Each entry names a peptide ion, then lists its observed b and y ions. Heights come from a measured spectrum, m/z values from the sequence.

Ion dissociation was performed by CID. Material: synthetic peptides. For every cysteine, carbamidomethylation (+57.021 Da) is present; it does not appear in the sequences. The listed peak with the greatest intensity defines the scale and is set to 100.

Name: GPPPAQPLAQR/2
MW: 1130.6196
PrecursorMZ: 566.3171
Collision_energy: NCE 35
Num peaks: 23
175.119 1 y(1)
252.134 4 b(3)
292.679 1 y(5)²⁺
303.178 1 y(2)
349.187 1 b(4)
356.709 1 y(6)²⁺
374.215 2 y(3)
392.227 1 y(7)²⁺
420.224 3 b(5)
440.754 1 y(8)²⁺
487.299 1 y(4)
489.280 100 y(9)²⁺
537.806 4 y(10)²⁺
548.283 13 b(6)
584.352 22 y(5)
645.336 1 b(7)
712.410 4 y(6)
758.420 2 b(8)
783.447 2 y(7)
829.457 1 b(9)
880.500 29 y(8)
957.515 1 b(10)
977.553 40 y(9)

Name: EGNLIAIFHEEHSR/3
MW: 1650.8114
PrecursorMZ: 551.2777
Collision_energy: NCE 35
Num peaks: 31
175.119 1 y(1)
187.071 1 b(2)
200.109 1 y(3)²⁺
262.151 1 y(2)
264.630 1 y(4)²⁺
301.114 1 b(3)
329.151 1 y(5)²⁺
397.681 4 y(6)²⁺
399.210 1 y(3)
414.198 1 b(4)
471.215 17 y(7)²⁺
498.269 1 b(9)²⁺
527.282 2 b(5)
527.757 19 y(8)²⁺
528.253 19 y(4)
563.275 100 y(9)²⁺
598.320 2 b(6)
619.817 50 y(10)²⁺
627.312 1 b(11)²⁺
657.295 1 y(5)
676.359 5 y(11)²⁺
695.841 5 b(12)²⁺
711.404 1 b(7)
733.381 3 y(12)²⁺
761.892 1 y(13)²⁺
794.354 1 y(6)
858.472 1 b(8)
941.422 1 y(7)
995.531 1 b(9)
1124.573 1 b(10)
1125.544 1 y(9)

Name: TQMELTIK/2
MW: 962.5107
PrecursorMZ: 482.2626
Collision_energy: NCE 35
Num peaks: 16
147.113 1 y(1)
230.114 32 b(2)
237.668 1 y(4)²⁺
260.197 1 y(2)
361.154 8 b(3)
361.245 8 y(3)
367.709 1 y(6)²⁺
431.739 3 y(7)²⁺
474.329 10 y(4)
490.197 1 b(4)
603.281 14 b(5)
603.371 14 y(5)
704.328 1 b(6)
734.412 100 y(6)
817.412 1 b(7)
862.470 1 y(7)

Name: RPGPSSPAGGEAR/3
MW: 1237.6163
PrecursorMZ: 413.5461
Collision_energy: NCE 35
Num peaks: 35
156.095 1 b(3)²⁺
175.119 1 y(1)
188.103 1 y(3)²⁺
204.621 1 b(4)²⁺
216.614 1 y(4)²⁺
245.124 9 y(5)²⁺
246.156 5 y(2)
248.137 1 b(5)²⁺
254.161 12 b(2)
280.643 1 y(6)²⁺
291.653 4 b(6)²⁺
311.183 1 b(3)
329.169 100 y(7)²⁺
340.180 18 b(7)²⁺
372.685 6 y(8)²⁺
375.698 73 b(8)²⁺
404.209 14 b(9)²⁺
408.235 1 b(4)
416.201 1 y(9)²⁺
432.220 15 y(4)
489.242 54 y(5)
493.239 12 y(11)²⁺
495.267 3 b(5)
497.241 5 b(11)²⁺
532.760 1 b(12)²⁺
541.765 1 y(12)²⁺
560.279 12 y(6)
582.299 42 b(6)
657.331 6 y(7)
679.352 1 b(7)
744.363 1 y(8)
750.389 5 b(8)
807.411 1 b(9)
831.396 1 y(9)
864.432 1 b(10)